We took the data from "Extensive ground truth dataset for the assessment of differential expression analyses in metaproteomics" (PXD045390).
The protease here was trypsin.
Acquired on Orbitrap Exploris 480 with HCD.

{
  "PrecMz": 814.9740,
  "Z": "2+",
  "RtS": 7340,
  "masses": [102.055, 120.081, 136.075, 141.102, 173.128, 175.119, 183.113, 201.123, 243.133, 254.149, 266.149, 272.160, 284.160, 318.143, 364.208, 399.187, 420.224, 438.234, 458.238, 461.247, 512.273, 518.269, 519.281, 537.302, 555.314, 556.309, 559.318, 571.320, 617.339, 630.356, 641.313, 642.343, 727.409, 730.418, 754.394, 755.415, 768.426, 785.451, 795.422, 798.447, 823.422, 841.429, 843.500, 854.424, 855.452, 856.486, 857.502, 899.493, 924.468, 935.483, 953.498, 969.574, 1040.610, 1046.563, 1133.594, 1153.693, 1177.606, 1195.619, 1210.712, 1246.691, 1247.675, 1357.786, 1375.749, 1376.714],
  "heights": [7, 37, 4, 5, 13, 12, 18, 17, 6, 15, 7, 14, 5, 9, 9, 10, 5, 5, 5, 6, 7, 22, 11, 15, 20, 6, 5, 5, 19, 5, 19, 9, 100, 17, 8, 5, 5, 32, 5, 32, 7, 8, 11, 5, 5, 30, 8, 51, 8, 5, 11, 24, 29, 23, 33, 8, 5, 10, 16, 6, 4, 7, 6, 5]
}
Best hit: TVAFGLALAPTLLEGR
Confidence: firm, 99%
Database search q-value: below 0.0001; Order not shown by the fragments: T1-V2, P10-G15
Fragment annotation: 175.119 -> y1 | 785.451 -> y7 | 856.486 -> y8 | 969.574 -> y9 | 1040.610 -> y10 | 1153.693 -> y11 | 1210.712 -> y12 | 1357.786 -> y13 | 201.123 -> b2 | 272.160 -> b3 | 768.426 -> y7-NH3 | 183.113 -> b2-H2O | 254.149 -> b3-H2O | 458.238 -> b5-H2O | 571.320 -> b6-H2O | 173.128 -> a2 | 102.055 -> immonium E | 120.081 -> immonium F
Apparently also in the isolation window: VTAPSVPSDVIEISFTAPAAELAR [z=3] - 555.314 -> b6 | 559.318 -> y5 | 630.356 -> y6 | 727.409 -> y7 | 798.447 -> y8 | 854.424 -> b9 | 899.493 -> y9 | 953.498 -> b10 | 1046.563 -> y10 | 1133.594 -> y11 | 1195.619 -> b12